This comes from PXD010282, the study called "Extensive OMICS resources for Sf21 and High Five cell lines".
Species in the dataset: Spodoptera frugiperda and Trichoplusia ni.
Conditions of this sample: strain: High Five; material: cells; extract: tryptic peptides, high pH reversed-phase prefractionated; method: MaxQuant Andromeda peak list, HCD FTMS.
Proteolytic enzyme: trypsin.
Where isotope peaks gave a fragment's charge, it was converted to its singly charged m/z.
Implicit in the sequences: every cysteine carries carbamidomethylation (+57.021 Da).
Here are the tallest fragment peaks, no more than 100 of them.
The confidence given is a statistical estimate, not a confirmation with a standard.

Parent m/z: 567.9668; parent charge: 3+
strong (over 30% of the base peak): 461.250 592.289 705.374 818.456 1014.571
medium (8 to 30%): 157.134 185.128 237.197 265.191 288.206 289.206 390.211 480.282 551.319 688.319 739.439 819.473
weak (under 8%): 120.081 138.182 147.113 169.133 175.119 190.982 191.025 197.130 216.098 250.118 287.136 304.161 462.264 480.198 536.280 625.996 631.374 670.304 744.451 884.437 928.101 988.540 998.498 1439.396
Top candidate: ALESDTAPVLIMATNR
Certainty: 0.99
Could also be: none
Formula: C72H124N20O25S | Explained intensity: 62% | Bonds covered: 8 of 15 | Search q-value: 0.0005 | Stretches of unproven order: A1-L2, E3-A7, P8-V9, T14-N15
Peak identities: 175.12: y1, 390.21: y3, 461.25: y4, 592.29: y5, 705.37: y6, 818.46: y7, 1014.57: y9, 185.13: b2, 688.32: b7, 884.44: b9, 670.30: b7-H2O, 157.13: a2, 169.13: internal-PV-CO, 197.13: internal-PV, 216.10: internal-TN, 287.14: internal-ATN